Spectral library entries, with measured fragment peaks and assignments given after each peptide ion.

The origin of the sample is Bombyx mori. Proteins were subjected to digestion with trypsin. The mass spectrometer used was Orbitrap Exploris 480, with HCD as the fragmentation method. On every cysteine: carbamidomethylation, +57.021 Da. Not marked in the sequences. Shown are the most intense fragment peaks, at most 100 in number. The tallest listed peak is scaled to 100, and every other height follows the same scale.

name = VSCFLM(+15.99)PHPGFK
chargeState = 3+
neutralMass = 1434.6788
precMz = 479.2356
Peak m/z  intensity [%]  annotation
155.082  31
159.077  4
159.093  13
159.114  38  a2
169.134  4
173.129  17
175.091  5
175.119  36
177.067  5
178.087  4
180.102  13
187.108  20  b2
189.103  4
193.097  3
196.145  5
197.129  4
201.124  10
202.053  15
203.122  6
205.065  4
207.125  11
212.103  7
213.033  12
217.099  3
217.133  4
219.080  28
220.076  11
223.108  8
224.140  4
232.141  8
233.166  15
235.119  14
245.129  3
248.071  33
260.198  5
261.127  6
261.161  10
263.084  6
267.638  11
276.102  20
280.112  39
290.148  3
294.183  8  y2
302.151  9  int(PGF)
304.130  15
308.107  17
318.154  3
320.164  3
329.127  7  b3-H2O
331.177  4
341.688  4  y6^2+
351.204  13  y3
352.133  6
360.154  5
382.155  5  int(M(+15.99)PH)
383.209  6  y7-CH4SO^2+
393.204  4
395.140  11  int(SCF)
395.185  3
408.197  5  int(FLM(+15.99))
411.201  6
415.207  6  y7^2+
421.191  13  int(CFL)
430.242  4
437.217  4
446.720  11
448.257  100  y4
495.238  5  int(LM(+15.99)PH)
508.225  5  int(SCFL)
513.286  3
517.241  12
518.234  5
534.268  83
549.283  4
567.300  5
568.239  6
585.315  16  y5
593.299  3
635.344  3
642.311  3
648.354  4
664.346  6
672.371  7
681.338  11
682.368  68  y6
708.395  7
738.359  84
754.339  6
765.406  17  y7-CH4SO
795.428  14
799.401  3
811.391  3
825.374  5
829.405  17  y7
842.435  3
843.462  4
878.491  18  y8-CH4SO
942.488  19  y8
1025.560  17  y9-CH4SO
1089.556  12  y9
//
Chance of being right: 99%

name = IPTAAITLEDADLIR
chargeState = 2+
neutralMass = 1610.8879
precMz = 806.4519
Peak m/z  intensity [%]  annotation
155.082  4  int(TA-H2O)
159.092  10
169.097  4
169.134  7
171.113  16  int(PT-CO)
173.092  6  int(TA)
175.120  30  y1
178.087  25
181.098  9  int(PT-H2O)
183.150  39  a2
187.144  6  int(IT-CO)
197.130  9  int(IT-H2O)
199.108  20  int(PT)
199.180  5
201.123  5
204.135  8
211.145  30  b2
212.104  7
215.139  5  int(IT)
226.119  6  int(TAA-H2O)
227.103  6
230.077  6
244.130  7  int(TAA)
251.104  8
252.135  14  int(PTA-H2O)
264.135  6
268.167  12
270.145  18  int(PTA)
277.155  45
278.154  4
279.098  7
287.139  8
288.203  4  y2
294.182  5  b3-H2O
305.151  27
312.194  10  b3
313.189  9
335.173  5
336.122  7
339.203  7
341.183  52  int(PTAA)
355.234  6  a4
358.174  5
365.218  6  b4-H2O
376.188  36
379.209  5
383.230  9  b4
401.288  17  y3
419.242  8
426.275  13  a5
436.256  6  b5-H2O
447.227  15
449.240  4
454.268  32  b5
504.291  5
524.162  9
537.303  6
555.313  4  int(PTAAIT)
565.307  5
567.350  5  b6
575.333  13
587.353  23  y5
618.370  5
646.370  24
702.383  14  y6
706.443  19
717.411  11
728.371  13
742.348  5
749.909  8  y14^2+
788.440  14
831.422  29  y7
842.483  4
859.482  7
875.444  11
890.564  10
891.442  6
913.514  4
942.479  4
944.508  32  y8
988.531  11
1004.509  5
1027.551  5  y9-H2O
1045.556  100  y9
1053.615  5
1055.597  4
1063.497  5
1064.507  5
1094.603  19
1110.645  16
1158.640  54  y10
1165.628  5
1176.605  9
1177.591  5
1229.678  42  y11
1239.694  10
1300.715  35  y12
1307.709  9
1401.764  38  y13
1498.808  9  y14
//
Chance of being right: 99%

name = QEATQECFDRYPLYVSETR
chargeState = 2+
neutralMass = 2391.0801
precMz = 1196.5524
Peak m/z  intensity [%]  annotation
168.066  4
175.087  15
175.119  11  y1
186.077  3
204.087  12
218.150  2
228.280  3
230.116  2  a2
244.167  2
258.109  7  b2
276.167  17  y2
315.203  19
322.154  6
350.151  9
366.141  2
386.164  2
423.203  2
425.255  7
426.237  14
430.192  2  b4
442.173  24
443.262  8
447.257  2
460.184  14
475.219  2  y4-NH3
492.240  3  y4
497.222  3
514.247  2
540.243  2  b5-H2O
561.248  4
562.229  3
579.266  3
589.240  11
590.331  10
591.310  2  y5
607.254  15
608.241  3
625.274  6
642.342  12  y10^2+
670.273  2  b6-NH3
726.330  4
736.313  7
737.418  5
754.322  16  b12-H2O^2+
771.359  4
810.406  2
853.412  7  y13^2+
864.376  3
865.347  2
882.380  13
939.473  7
964.519  9  y8
1018.594  13
1022.478  2
1050.486  3
1067.527  2
1068.005  11  y17^2+
1100.498  5  b18-H2O^2+
1109.423  4  b9
1110.458  2
1123.520  2  y18-H2O^2+
1127.571  6  y9
1128.561  3
1132.535  5  y18^2+
1134.538  2
1151.052  3
1151.534  3
1152.540  5
1160.557  3
1161.539  3
1163.597  2
1165.536  3
1170.536  3
1174.545  5
1175.025  4
1178.558  27
1179.029  9
1179.542  20
1187.549  43  parent-H2O^2+
1188.044  100  parent-NH3^2+
1189.015  6
1224.600  6
1265.537  2  b10
1266.609  3
1283.678  10  y10
1345.709  3
1346.730  2
1381.668  2  y11-NH3
1387.651  4
1428.596  2  b11
1500.734  3
1528.751  2  y12-NH3
1615.769  3
1688.776  3  y13-NH3
1718.753  9
1817.789  2  y14-NH3
1864.841  3
1915.846  2
2117.024  6
2117.883  6
//
Chance of being right: 99%

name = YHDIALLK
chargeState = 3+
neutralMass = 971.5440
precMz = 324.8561
Peak m/z  intensity [%]  annotation
110.071  13  immonium H
112.087  1
115.087  1
119.050  2
120.081  47
127.087  1
129.090  1
129.102  42  y1-H2O
130.067  1
130.086  41  y1-NH3
133.044  1
136.076  14  immonium Y
147.046  1
147.101  1
147.113  81  y1
156.114  2
157.134  9
158.095  4
166.061  5
175.119  29
176.107  5
177.103  3
185.129  9
187.145  4  y3^2+
199.181  30
201.124  2
203.118  4
204.135  2
208.582  2  b3^2+
214.155  1
221.129  87
227.176  9
231.113  2
233.166  6
242.121  1
242.187  7  y2-H2O
242.615  2
243.169  1  y2-NH3
247.995  2
249.123  8
250.646  6
251.126  19
253.093  15
258.091  2
260.197  50  y2
261.161  3
264.134  4
270.120  1
271.177  9
272.175  2
273.135  5  a2
276.169  2
281.089  4
284.103  6
286.645  2
288.162  1
288.204  29
294.181  5
300.152  2
301.130  49  b2
301.174  1
307.034  2
338.183  6
338.238  1
344.172  1
348.168  2
366.180  3  int(HDI)
366.250  2
373.282  24  y3
379.209  1
381.119  2
384.261  3
394.173  12
398.146  8  b3-H2O
399.139  3
401.236  1
401.288  91
403.231  2
405.252  1  y7^2+
407.267  2
415.171  1
416.157  100  b3
422.240  1
425.265  1
433.184  8
437.215  3  int(HDIA)
442.170  4
444.319  10  y4
465.210  2
484.220  2
487.196  4
500.283  3
501.244  12  a4
512.218  1
529.241  22  b4
535.300  2
536.310  3
548.356  30
572.283  2  a5
600.279  8  b5
//
Chance of being right: 99%